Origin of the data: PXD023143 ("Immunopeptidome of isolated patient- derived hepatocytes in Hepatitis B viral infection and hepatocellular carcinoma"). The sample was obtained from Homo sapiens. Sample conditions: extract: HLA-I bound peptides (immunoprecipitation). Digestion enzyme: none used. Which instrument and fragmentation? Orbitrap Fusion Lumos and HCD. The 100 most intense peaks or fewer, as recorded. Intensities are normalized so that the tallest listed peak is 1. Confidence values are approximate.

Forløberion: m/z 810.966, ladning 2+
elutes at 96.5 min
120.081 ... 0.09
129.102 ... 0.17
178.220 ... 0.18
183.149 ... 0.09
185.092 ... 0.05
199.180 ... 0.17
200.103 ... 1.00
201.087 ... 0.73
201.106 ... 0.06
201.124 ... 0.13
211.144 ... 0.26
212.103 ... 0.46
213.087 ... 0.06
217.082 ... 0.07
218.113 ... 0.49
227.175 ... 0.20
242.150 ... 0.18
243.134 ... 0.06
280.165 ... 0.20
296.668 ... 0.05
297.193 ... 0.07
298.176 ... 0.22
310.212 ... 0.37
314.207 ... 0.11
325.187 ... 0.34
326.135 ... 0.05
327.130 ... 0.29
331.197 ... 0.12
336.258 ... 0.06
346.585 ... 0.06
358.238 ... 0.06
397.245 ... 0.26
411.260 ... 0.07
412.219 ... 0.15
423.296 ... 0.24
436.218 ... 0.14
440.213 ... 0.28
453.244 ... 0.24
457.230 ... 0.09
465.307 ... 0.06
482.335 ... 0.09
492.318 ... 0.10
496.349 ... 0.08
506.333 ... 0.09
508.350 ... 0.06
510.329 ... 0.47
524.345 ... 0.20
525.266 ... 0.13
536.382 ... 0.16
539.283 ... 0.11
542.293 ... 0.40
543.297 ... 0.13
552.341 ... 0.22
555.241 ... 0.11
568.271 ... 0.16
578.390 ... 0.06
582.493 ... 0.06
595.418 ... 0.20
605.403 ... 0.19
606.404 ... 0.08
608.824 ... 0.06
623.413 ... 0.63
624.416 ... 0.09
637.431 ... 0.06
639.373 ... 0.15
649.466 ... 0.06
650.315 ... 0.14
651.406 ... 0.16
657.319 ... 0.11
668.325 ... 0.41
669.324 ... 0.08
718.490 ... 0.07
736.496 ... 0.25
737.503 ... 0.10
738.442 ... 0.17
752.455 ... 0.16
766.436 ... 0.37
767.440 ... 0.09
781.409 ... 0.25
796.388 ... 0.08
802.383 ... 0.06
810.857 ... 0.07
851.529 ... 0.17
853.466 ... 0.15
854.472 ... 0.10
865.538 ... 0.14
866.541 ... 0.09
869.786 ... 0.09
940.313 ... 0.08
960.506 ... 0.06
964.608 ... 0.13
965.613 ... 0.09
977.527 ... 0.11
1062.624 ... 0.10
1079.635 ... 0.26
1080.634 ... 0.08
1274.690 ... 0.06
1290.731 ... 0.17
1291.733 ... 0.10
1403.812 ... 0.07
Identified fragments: y2 +QA = 218.113, y3 +I = 331.197, y5 +PN = 542.293, y6 +D = 657.319, b2 +LL = 227.175, b3 +S = 314.207, b4 +P = 411.260, b5 +L = 524.345, b6 +V = 623.413, b7 +L = 736.496, b8 +E = 865.538, b9 +V = 964.608, b10 +D = 1079.635, b12 +PN = 1290.731, b13 +I = 1403.812, y2-H2O = 200.103, y2-NH3 = 201.087, y5-NH3 = 525.266, b5-H2O = 506.333, b6-H2O = 605.403, b7-H2O = 718.490, a2 = 199.180, a5 = 496.349, a6 = 595.418, int LSP-H2O = 280.165, int LSP = 298.176, int PLV = 310.212, int PNI = 325.187, int DPN = 327.130, int SPLV = 397.245, int PLVL = 423.296, int DPNI = 440.213, int PNIQ = 453.244, int LEVD = 457.230, int PLVLE = 552.341, int PLVLEV = 651.406, y2-H2O 13C = 201.106, y5 13C = 543.297, b6-H2O 13C = 606.404, b6 13C = 624.416, b7 13C = 737.503, b8 13C = 866.541, b9 13C = 965.613, b10 13C = 1080.634, b12 13C = 1291.733
Interpretation: LLSPLVLEVDPNIQA (prob. 99%)
Modifications: none
Monoisotopic mass: 1619.9134 Da
Backbone bonds with an ion: 11 of 14
Source protein: Keratin, type II cytoskeletal 8 (KRT8, P05787)
Location: 72-86
Order not fixed by the main ion series: P11-N12, Q14-A15